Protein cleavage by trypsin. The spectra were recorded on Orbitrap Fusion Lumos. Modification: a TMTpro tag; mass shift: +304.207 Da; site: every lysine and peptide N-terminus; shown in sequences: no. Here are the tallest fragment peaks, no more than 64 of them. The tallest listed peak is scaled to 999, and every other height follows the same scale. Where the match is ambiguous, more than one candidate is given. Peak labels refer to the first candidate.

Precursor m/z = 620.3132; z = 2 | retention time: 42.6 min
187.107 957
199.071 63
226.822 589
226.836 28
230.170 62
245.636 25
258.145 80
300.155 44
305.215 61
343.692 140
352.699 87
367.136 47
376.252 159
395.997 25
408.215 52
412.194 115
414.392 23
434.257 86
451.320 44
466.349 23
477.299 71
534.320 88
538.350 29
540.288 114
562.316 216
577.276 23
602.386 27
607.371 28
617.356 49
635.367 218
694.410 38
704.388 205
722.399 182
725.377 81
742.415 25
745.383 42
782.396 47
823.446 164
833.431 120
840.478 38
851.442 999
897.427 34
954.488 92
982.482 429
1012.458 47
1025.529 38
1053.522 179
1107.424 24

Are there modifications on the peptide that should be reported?
No, none.

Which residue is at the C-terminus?
That is alanine (A).

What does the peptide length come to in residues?
10 residues long.

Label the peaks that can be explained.
187.107: y2+
258.145: y3+
376.252: b1+
477.299: b2+
534.320: b3+
635.367: b4+
722.399: b5+
851.442: b6+
982.482: b7+
1053.522: b8+
617.356: b4-H2O+
704.388: b5-H2O+
833.431: b6-H2O+
607.371: a4+
823.446: a6+
954.488: a7+
1025.529: a8+
305.215: cleaved tag

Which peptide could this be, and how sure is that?
* ATGTSEMAPA (confidence 0.99)

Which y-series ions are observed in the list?
y2 and y3.

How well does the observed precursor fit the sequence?
The calculated m/z equals 620.3141; accordingly, the error equals -1.5 ppm.

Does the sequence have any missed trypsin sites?
No missed sites.